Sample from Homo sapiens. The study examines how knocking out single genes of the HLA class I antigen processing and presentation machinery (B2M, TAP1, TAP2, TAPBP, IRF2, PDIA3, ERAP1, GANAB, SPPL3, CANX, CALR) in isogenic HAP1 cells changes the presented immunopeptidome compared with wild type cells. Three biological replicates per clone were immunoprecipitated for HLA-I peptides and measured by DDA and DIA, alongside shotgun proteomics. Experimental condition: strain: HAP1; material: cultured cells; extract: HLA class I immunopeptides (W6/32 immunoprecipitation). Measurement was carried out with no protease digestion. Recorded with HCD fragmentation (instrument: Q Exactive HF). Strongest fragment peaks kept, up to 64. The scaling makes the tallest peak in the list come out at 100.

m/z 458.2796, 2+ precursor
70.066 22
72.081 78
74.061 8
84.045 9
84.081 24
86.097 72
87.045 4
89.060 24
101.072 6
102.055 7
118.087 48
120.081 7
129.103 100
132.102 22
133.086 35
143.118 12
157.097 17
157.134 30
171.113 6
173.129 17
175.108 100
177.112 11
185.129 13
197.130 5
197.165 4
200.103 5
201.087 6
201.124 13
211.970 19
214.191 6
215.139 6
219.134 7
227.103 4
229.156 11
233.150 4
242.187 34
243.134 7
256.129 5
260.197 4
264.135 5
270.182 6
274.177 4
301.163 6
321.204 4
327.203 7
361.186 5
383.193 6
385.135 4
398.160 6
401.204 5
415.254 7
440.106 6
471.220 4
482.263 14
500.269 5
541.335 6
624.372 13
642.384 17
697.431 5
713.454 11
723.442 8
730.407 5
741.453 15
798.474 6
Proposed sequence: KIGLETVGV 99%
Formula: C41H74N10O13 | Precursor mass error: +1.1 ppm | Intensity explained: 55% | Bond coverage: 5 of 8 | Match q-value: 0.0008 | From protein: Thioredoxin reductase 1, cytoplasmic (TXNRD1, Q16881) | Observed mass: 914.545 Da | Stretches of unproven order: K1-I2, G3-E5
Assignments:
* 175.11 = y2
* 72.08 = imm. V
* 86.10 = imm. L/I
* 118.09 = y1
* 242.19 = b2
* 84.08 = imm. K-NH3
* 642.38 = b6
* 173.13 = internal TV-CO
* 157.10 = y2-H2O
* 741.45 = b7
* 201.12 = internal TV
* 624.37 = b6-H2O
* 143.12 = internal IG-CO
* 713.45 = a7
* 84.05 = imm. E-H2O
* 74.06 = imm. T
* 723.44 = b7-H2O
* 102.06 = imm. E
* 243.13 = internal LE
* 214.19 = a2
* 215.14 = internal LE-CO
* 171.11 = internal IG
* 541.34 = b5
* 798.47 = b8
* 401.20 = internal GLET
* 274.18 = y3